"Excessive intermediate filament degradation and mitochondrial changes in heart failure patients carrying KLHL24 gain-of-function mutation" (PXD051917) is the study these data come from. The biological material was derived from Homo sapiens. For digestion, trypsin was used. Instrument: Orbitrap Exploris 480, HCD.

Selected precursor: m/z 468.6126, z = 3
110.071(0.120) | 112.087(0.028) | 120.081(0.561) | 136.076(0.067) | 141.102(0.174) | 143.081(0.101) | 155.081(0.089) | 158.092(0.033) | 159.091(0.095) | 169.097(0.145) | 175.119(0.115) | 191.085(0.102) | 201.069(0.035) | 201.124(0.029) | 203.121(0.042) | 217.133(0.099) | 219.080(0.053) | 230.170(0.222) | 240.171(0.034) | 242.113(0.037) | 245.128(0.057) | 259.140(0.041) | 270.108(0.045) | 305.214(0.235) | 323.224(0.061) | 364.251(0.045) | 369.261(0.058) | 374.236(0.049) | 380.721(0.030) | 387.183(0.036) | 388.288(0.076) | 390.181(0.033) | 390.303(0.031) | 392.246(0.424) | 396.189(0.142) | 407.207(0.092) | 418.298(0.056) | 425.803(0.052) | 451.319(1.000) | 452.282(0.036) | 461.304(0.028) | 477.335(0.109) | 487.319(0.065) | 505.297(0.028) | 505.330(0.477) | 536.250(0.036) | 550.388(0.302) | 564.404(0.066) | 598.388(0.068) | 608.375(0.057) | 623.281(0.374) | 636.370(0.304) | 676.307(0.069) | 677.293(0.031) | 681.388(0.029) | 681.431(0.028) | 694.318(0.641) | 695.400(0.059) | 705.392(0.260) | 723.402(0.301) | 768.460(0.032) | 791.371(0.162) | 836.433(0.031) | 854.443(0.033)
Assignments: y1 = 451.319, b2 = 505.330, b1 = 392.246, b3 = 636.370, y2 = 550.388, b4 = 723.402, b4-H2O = 705.392, intact tag = 305.214, a2 = 477.335, int. MS-CO = 191.085, b2-H2O = 487.319, a3 = 608.375, int. MS = 219.080, a1 = 364.251, int. MS-H2O = 201.069, b5 = 854.443, y4 = 768.460, b5-H2O = 836.433, y3 = 681.431
Possible peptides: {"[TMTpro]-SIMSMVK[TMTpro]": "99%"}
Formula: C49[13C]14H112N10[15N]4O16S2
Calculated monoisotopic mass: 1402.8173 Da
Mass error: -1.0 ppm
Explained intensity: 47%
Source protein: Protein O-GlcNAcase (OGA, O60502)
Position in protein: 649-655